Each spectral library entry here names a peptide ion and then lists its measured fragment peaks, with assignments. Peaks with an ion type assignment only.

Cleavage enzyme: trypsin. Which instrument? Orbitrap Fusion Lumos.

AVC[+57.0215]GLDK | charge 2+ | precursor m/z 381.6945
129.1019 42 y_1-H2O
130.0860 24 y_1-NH3
133.0425 14 C(cam) immonium
143.1177 100 a_2
147.1127 41 y_1
171.1130 16 b_2
244.1301 12 y_2-H2O
262.1393 34 y_2
331.1426 22 b_3
375.2256 7 y_3
432.2452 11 y_4
446.1698 14 int C[+57.0215]GLD
575.2531 8 y_5-NH3
592.2758 48 y_5
Estimated probability: 0.99

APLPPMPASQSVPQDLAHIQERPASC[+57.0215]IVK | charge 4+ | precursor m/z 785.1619
110.0706 1 H immonium
129.1020 3 y_1-H2O
141.1019 3 a_2
147.1125 2 y_1
169.0968 5 b_2
226.1181 3 int PQ
246.1803 2 y_2
264.1703 1 b_3-H2O
282.1801 2 b_3
326.1516 2 int PPM
341.1452 5 int PQD
379.2311 1 b_4
494.2415 2 int PPMPA
525.2644 1 int PQDLA
607.3264 8 b_6
662.3245 3 int PQDLAH
754.8994 3 y_13++
755.4065 4 y_13++ isotope
774.4165 1 y_7
775.4111 5 b_8
811.4488 3 y_14++
811.9434 4 y_14++ isotope
862.4507 2 b_9
924.4740 3 y_16-NH3++
990.5081 3 b_10
1059.5304 13 b_11-H2O
1077.5385 6 b_11
1176.6162 2 b_12
1187.6238 2 y_10
1300.6924 5 y_11
1437.7563 9 y_12
1736.9061 14 y_15
1864.9709 6 y_16
1944.9893 6 y_17-NH3
1962.0171 100 y_17
2856.4377 11 y_26
Estimated probability: 0.99

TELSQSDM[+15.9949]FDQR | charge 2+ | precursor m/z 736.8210
101.0708 8 Q immonium
175.1188 8 y_1
203.1024 53 a_2
231.0972 100 b_2
303.1766 67 y_2
326.1707 7 b_3-H2O
344.1810 13 b_3
565.2770 7 y_4
648.3093 15 y_5-CH4SO
712.3069 14 y_5
763.3354 14 y_6-CH4SO
827.3300 15 y_6
850.3664 34 y_7-CH4SO
914.3648 38 y_7
978.4263 18 y_8-CH4SO
1024.4207 7 y_8-H2O
1025.3976 7 y_8-NH3
1065.4530 49 y_9-CH4SO
1129.4554 33 y_9
1178.5394 21 y_10-CH4SO
1242.5366 11 y_10
Estimated probability: 0.99

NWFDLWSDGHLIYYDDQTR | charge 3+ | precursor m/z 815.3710
110.0710 11 H immonium
120.0807 11 F immonium
136.0754 5 Y immonium
159.0913 53 W immonium
175.1192 10 y_1
195.0872 5 int GH
263.1024 10 int FD
273.1341 96 a_2
283.1181 8 b_2-H2O
284.1019 13 b_2-NH3
301.1290 28 b_2
308.1713 5 int GHL
310.1145 4 int DGH
376.1861 6 int FDL
397.1452 7 int SDGH
404.2242 29 y_3
448.1954 11 b_3
519.2508 32 y_4
634.2762 15 y_5
783.3401 7 y_13-NH3++
797.3392 34 y_6
884.8884 8 y_14++
941.4418 5 y_15++
941.9500 7 y_15++ isotope
960.4036 100 y_7
1186.5699 64 y_9
1241.5033 5 b_10-NH3
1323.6277 7 y_10
1380.6436 25 y_11
1495.6705 5 y_12
1582.7130 31 y_13
1996.8965 13 y_16
2126.9338 5 y_17-NH3
Estimated probability: 0.99

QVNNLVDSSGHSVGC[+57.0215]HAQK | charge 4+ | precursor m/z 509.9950
110.0711 32 H immonium
129.1019 7 y_1-H2O
147.1119 5 y_1
200.1387 13 a_2
211.1062 4 b_2-NH3
228.1339 9 b_2
229.0923 8 int NN
257.1592 3 y_2-H2O
258.1434 6 y_2-NH3
275.1697 5 y_2
324.1645 4 b_3-H2O
325.1496 7 b_3-NH3
342.1752 6 b_3
346.2077 7 y_3
438.2094 28 b_4-H2O
439.1937 13 b_4-NH3
456.2248 18 b_4
512.2435 8 y_9++
540.7540 6 y_10++
551.2935 12 b_5-H2O
552.2792 20 b_5-NH3
569.3034 13 b_5
700.3171 18 y_6
791.3656 3 y_15++
799.3845 11 y_7
886.4178 17 y_8
1005.4604 4 y_9-H2O
1167.5295 12 y_11
1236.5483 5 y_12-H2O
1254.5594 33 y_12
1351.5725 21 y_13-H2O
1369.5876 100 y_13
1450.6414 11 y_14-H2O
1468.6538 34 y_14
Estimated probability: 0.99

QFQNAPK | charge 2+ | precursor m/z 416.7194
101.0708 22 a_1
120.0806 38 F immonium
129.1020 18 y_1-H2O
130.0862 8 y_1-NH3
147.1126 23 y_1
169.0969 3 int AP
226.1546 21 y_2-H2O
243.1087 9 int QN
244.1651 100 y_2
248.1387 10 a_2
258.1235 17 b_2-H2O
259.1065 21 b_2-NH3
276.1339 11 b_2
314.1451 8 int QNA
315.2021 25 y_3
386.1797 12 b_3-H2O
387.1632 15 b_3-NH3
390.1764 4 int FQN
412.2186 13 y_4-NH3
429.2449 24 y_4
461.2115 2 int FQNA
500.2233 51 b_4-H2O
540.2771 46 y_5-NH3
557.3029 21 y_5
571.2582 42 b_5-H2O
658.3315 6 a_6
686.3278 5 b_6
704.3714 11 y_6
Estimated probability: 0.99